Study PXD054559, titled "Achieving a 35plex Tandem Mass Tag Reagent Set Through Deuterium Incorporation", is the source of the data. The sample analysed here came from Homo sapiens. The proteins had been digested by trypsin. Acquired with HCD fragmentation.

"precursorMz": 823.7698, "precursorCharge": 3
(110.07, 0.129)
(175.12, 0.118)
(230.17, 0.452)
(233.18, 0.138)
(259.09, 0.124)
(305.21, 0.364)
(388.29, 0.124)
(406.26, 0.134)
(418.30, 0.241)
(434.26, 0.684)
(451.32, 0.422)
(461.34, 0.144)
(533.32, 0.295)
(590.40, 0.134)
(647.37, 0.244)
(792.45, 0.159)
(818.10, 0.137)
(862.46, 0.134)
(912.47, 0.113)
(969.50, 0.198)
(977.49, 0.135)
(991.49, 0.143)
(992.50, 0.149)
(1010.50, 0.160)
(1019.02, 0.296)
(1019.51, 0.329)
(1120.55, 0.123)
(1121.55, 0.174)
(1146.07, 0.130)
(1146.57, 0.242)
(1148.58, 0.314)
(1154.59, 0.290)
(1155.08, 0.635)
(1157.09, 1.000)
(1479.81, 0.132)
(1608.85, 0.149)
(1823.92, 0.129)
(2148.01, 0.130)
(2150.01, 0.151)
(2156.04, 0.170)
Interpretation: (tmtpro)-EVNSQEEEEEELLRK(tmtpro) - 0.99
Matched intensity: 31%
Observed mass: 2468.288 Da
Stretches of unproven order: S4-Q5, E8-R14
Peaks accounted for: 305.21 is whole tag, 406.26 is a(1), 434.26 is b(1), 451.32 is y(1), 533.32 is b(2), 590.40 is y(2)-NH3, 647.37 is b(3), 818.10 is prec-NH3+++, 862.46 is b(5), 991.49 is b(6), 992.50 is b(6) isotope, 1120.55 is b(7)